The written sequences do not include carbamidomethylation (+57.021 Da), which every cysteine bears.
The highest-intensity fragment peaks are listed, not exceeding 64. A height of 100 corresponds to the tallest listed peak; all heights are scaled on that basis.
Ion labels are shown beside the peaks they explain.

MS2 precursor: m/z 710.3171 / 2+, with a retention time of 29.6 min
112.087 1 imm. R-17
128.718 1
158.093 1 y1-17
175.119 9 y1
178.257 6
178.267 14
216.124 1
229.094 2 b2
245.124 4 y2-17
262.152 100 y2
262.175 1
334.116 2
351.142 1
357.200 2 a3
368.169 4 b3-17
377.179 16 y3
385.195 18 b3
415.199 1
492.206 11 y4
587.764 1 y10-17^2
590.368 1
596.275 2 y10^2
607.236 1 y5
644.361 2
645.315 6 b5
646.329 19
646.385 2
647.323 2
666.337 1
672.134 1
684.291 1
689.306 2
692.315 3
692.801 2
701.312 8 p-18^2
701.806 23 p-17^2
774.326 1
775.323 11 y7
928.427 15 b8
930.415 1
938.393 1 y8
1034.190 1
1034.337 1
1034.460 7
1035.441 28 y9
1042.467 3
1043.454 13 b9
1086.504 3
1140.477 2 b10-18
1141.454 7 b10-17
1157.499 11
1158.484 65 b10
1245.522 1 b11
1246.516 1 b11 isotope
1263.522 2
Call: NNRPYPAN[+0.9840]DDSR
Estimated confidence: 99%
Not ruled out: none found
Modified residues: deamidation on N8 | Monoisotopic mass: 1418.6175 Da | Error: +1.5 ppm | Cleavages seen: 9 of 11 | Protein's organism: Rhizobium etli | Neutral mass: 1418.620 Da

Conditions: The sample comes from Rhizobium etli CFN 42. Conditions of this sample: strain: CFN42; material: free-living cells; setting: free-living culture; time: 6 h growth; medium: minimal medium with ammonium chloride and succinate. Proteins were digested with trypsin. Measured on LTQ (HCD).